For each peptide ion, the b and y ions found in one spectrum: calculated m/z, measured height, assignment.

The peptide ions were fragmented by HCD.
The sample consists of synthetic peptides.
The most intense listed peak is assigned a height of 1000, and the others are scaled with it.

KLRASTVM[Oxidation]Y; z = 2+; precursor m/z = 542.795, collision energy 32
* 182.081		243 y1
* 329.117		622 y2
* 329.206		54 b6 2+
* 378.740		432 b7 2+
* 398.287		41 b3
* 428.185		27 y3
* 452.258		392 b8 2+
* 469.325		27 b4
* 556.357		41 b5
* 657.404		203 b6
* 756.473		1000 b7
* 843.403		68 y7
* 903.508		176 b8
* 956.487		54 y8

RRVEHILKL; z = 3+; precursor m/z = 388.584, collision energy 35
* 132.102		180 y1
* 157.108		30 b2 2+
* 260.197		140 y2
* 271.164		290 b4 2+
* 313.210		10 b2
* 339.693		1000 b5 2+
* 396.235		530 b6 2+
* 412.278		20 b3
* 452.777		200 b7 2+
* 516.825		90 b8 2+
* 541.320		80 b4
* 678.379		220 b5
* 791.464		30 b6

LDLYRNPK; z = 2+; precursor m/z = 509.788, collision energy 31
* 147.113		490 y1
* 229.118		380 b2
* 244.166		480 y2
* 339.190		50 y5 2+
* 342.202		90 b3
* 358.208		80 y3
* 395.732		1000 y6 2+
* 453.246		490 y7 2+
* 514.310		160 y4
* 661.367		110 b5
* 677.373		420 y5
* 775.410		430 b6
* 790.457		400 y6
* 905.484		430 y7

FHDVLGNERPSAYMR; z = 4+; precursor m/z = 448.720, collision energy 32
* 175.119		110 y1
* 235.115		10 y3 2+
* 285.135		200 b2
* 306.159		100 y2
* 362.676		20 y6 2+
* 400.162		410 b3
* 440.727		100 y7 2+
* 469.223		100 y3
* 496.241		40 b13 3+
* 499.230		360 b4
* 505.248		170 y8 2+
* 540.260		30 y4
* 562.269		280 y9 2+
* 590.780		1000 y10 2+
* 612.314		30 b5
* 627.292		30 y5
* 647.322		30 y11 2+
* 669.336		20 b6
* 724.345		150 y6

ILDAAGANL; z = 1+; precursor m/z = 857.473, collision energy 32
* 227.175		337 b2
* 246.145		360 y2
* 342.202		1000 b3
* 374.203		105 y4
* 413.239		593 b4
* 445.241		198 y5
* 484.277		244 b5
* 516.278		81 y6
* 541.298		279 b6
* 612.335		326 b7
* 726.378		93 b8

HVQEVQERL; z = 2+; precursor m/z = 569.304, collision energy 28
* 237.135		590 b2
* 288.203		30 y2
* 365.193		40 b3
* 417.246		20 y3
* 494.236		40 b4
* 500.775		20 y8 2+
* 503.757		60 b8 2+
* 545.304		50 y4
* 593.304		40 b5
* 644.373		80 y5
* 721.363		10 b6
* 773.415		150 y6
* 850.405		20 b7
* 901.474		1000 y7
* 1000.542		280 y8

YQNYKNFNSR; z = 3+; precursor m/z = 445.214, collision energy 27
* 175.119		55 y1
* 262.151		110 y2
* 292.129		329 b2
* 376.194		288 y3
* 383.204		260 y6 2+
* 406.172		82 b3
* 464.735		260 y7 2+
* 521.757		1000 y8 2+
* 523.262		356 y4
* 585.786		315 y9 2+
* 637.305		575 y5
* 765.400		178 y6
* 928.464		41 y7

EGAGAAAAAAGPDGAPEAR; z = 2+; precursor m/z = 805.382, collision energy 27
* 175.119		30 y1
* 246.156		60 y2
* 258.108		40 b3
* 315.130		30 b4
* 386.167		100 b5
* 457.204		150 b6
* 472.251		280 y4
* 528.241		200 b7
* 543.289		20 y5
* 599.278		260 b8
* 600.310		190 y6
* 612.802		10 y14 2+
* 670.315		250 b9
* 676.831		10 y16 2+
* 715.337		10 y7
* 741.353		200 b10
* 798.374		90 b11
* 812.390		420 y8
* 869.411		1000 y9
* 940.448		690 y10
* 1010.454		10 b13
* 1011.485		610 y11
* 1067.475		10 b14
* 1082.522		550 y12
* 1138.512		50 b15
* 1153.560		370 y13
* 1224.597		240 y14
* 1295.634		30 y15
* 1352.655		20 y16

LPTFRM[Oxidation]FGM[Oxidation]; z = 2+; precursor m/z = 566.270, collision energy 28
* 166.053		70 y1
* 211.144		100 b2
* 223.075		60 y2
* 312.192		30 b3
* 370.143		10 y3
* 455.236		20 b7 2+
* 461.202		70 y7 2+
* 483.747		30 b8 2+
* 509.728		1000 y8 2+
* 820.348		70 y6
* 909.465		20 b7
* 921.396		190 y7
* 966.487		40 b8
* 1018.448		80 y8

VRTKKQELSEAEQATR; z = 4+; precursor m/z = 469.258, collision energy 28
* 174.106		10 y3 2+
* 175.119		140 y1
* 238.135		50 y4 2+
* 276.167		230 y2
* 347.204		650 y3
* 357.224		10 b3
* 357.549		10 b9 3+
* 400.563		60 b10 3+
* 424.242		70 b11 3+
* 435.761		10 b7 2+
* 446.212		80 y8 2+
* 467.256		70 b12 3+
* 475.262		650 y4
* 485.319		10 b4
* 492.303		70 b8 2+
* 509.942		10 b13 3+
* 535.819		130 b9 2+
* 600.341		630 b10 2+
* 604.305		120 y5
* 635.859		1000 b11 2+
* 675.342		10 y6
* 700.381		460 b12 2+
* 764.410		40 b13 2+
* 983.600		10 b8

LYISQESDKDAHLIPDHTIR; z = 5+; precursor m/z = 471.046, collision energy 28
* 175.119		90 y1
* 263.658		110 y4 2+
* 277.155		270 b2
* 288.203		60 y2
* 322.191		20 y8 3+
* 367.877		70 y9 3+
* 369.698		360 y6 2+
* 389.251		160 y3
* 391.556		170 y10 3+
* 472.597		20 y12 3+
* 482.782		20 y8 2+
* 526.310		210 y4
* 539.950		80 y14 3+
* 551.312		50 y9 2+
* 582.964		100 y15 3+
* 586.830		80 y10 2+
* 625.650		50 y16 3+
* 641.337		60 y5
* 644.344		50 y11 2+
* 654.661		370 y17 3+
* 654.990		440 b17 3+
* 692.355		20 y18 3+
* 738.389		1000 y6
* 809.421		70 y14 2+
* 851.473		130 y7
* 873.942		100 y15 2+
* 964.557		40 y8

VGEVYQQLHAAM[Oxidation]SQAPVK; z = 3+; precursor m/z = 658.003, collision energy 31
* 147.113		279 y1
* 157.097		512 b2
* 246.181		47 y2
* 286.140		1000 b3
* 343.234		523 y3
* 385.208		128 b4
* 414.271		128 y4
* 548.271		47 b5
* 563.288		47 b10 2+
* 584.811		81 y11 2+
* 629.362		81 y6
* 648.840		198 y12 2+
* 712.869		163 y13 2+
* 776.397		93 y7
* 794.401		849 y14 2+
* 843.935		256 y15 2+
* 847.434		163 y8
* 908.457		105 y16 2+
* 913.449		35 b17 2+
* 918.471		244 y9
* 936.967		488 y17 2+
* 1055.530		233 y10
* 1168.614		116 y11
* 1296.673		81 y12
* 1424.731		35 y13

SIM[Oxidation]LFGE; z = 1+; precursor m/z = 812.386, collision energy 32
* 201.123		100 b2
* 205.082		30 y2
* 348.159		1000 b3
* 352.150		60 y3
* 461.243		240 b4
* 465.234		40 y4
* 608.311		30 b5
* 612.270		30 y5